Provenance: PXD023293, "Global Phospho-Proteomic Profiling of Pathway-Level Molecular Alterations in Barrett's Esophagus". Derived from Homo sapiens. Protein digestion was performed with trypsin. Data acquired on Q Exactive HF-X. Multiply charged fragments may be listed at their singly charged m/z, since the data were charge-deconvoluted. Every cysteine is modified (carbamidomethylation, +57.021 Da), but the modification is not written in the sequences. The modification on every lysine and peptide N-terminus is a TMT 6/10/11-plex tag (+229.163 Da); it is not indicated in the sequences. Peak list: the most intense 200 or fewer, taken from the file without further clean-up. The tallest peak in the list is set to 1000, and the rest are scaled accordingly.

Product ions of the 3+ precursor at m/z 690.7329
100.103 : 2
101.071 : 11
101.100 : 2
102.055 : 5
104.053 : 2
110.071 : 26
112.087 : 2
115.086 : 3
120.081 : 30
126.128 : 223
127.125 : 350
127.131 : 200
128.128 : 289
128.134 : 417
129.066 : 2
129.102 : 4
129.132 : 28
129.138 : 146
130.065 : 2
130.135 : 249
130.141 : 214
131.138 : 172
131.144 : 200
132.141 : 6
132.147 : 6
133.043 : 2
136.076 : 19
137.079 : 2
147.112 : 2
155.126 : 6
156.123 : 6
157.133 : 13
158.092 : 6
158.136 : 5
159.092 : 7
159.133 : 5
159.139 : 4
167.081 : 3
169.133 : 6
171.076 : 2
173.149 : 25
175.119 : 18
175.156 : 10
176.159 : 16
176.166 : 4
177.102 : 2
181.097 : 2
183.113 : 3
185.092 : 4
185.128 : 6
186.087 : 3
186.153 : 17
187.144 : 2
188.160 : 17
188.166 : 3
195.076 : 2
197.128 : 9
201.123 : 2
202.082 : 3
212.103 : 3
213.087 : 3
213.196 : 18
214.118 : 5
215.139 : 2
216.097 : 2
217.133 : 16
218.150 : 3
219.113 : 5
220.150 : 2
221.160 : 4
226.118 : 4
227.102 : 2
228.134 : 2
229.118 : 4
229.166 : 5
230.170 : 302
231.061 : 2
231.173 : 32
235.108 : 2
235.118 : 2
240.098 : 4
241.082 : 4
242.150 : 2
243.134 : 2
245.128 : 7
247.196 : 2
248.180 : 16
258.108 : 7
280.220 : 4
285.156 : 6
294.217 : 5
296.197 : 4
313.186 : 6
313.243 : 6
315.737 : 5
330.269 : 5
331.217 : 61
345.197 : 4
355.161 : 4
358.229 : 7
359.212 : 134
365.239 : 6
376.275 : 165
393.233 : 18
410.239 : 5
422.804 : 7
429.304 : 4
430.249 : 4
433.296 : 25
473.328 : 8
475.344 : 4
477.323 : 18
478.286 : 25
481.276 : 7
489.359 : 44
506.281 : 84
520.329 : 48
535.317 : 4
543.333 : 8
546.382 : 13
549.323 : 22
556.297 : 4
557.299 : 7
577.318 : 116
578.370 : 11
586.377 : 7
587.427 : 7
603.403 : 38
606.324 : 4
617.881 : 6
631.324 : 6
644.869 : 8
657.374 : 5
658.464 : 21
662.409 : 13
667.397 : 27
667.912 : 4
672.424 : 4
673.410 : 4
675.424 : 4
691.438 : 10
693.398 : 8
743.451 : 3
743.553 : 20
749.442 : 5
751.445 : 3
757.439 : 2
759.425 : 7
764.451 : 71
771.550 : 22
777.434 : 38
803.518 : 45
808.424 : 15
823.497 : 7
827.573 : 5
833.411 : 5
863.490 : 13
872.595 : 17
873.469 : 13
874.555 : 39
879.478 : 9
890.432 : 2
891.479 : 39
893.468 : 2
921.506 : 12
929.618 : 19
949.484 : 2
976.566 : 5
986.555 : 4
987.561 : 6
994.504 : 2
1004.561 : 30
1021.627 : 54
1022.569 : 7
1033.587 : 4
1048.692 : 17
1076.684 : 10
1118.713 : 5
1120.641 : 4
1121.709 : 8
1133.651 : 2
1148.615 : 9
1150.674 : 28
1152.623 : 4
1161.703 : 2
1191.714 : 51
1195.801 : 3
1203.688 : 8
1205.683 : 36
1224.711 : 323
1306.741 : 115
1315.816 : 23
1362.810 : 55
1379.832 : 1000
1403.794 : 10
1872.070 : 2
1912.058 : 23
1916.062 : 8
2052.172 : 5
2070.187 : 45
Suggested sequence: KAITGFDDPFSGK (very high, 99%)
Calculated mass: 2069.1766 Da
Share of listed intensity explained: 54%
Source protein: Desmoplakin (DSP, P15924)
Position in protein: 2091-2103
Organism: Homo sapiens
Peak assignments:
120.081 imm(F)
126.128 reporter
127.125 reporter
127.131 reporter
128.128 reporter
128.134 reporter
129.132 reporter
129.138 reporter
130.135 reporter
130.141 reporter
131.138 reporter
131.144 reporter
132.141 reporter M+1
132.147 reporter M+1
230.170 cleaved tag
231.173 cleaved tag M+1
294.217 b1++
376.275 y1
433.296 y2
520.329 y3
587.427 b1
644.869 b8-H2O++
658.464 b2
667.397 y4
693.398 b9-H2O++
743.553 a3
764.451 y5
771.550 b3
872.595 b4
879.478 y6
929.618 b5
994.504 y7
1048.692 a6
1076.684 b6
1191.714 b7
1306.741 b8
1403.794 b9
2070.187 p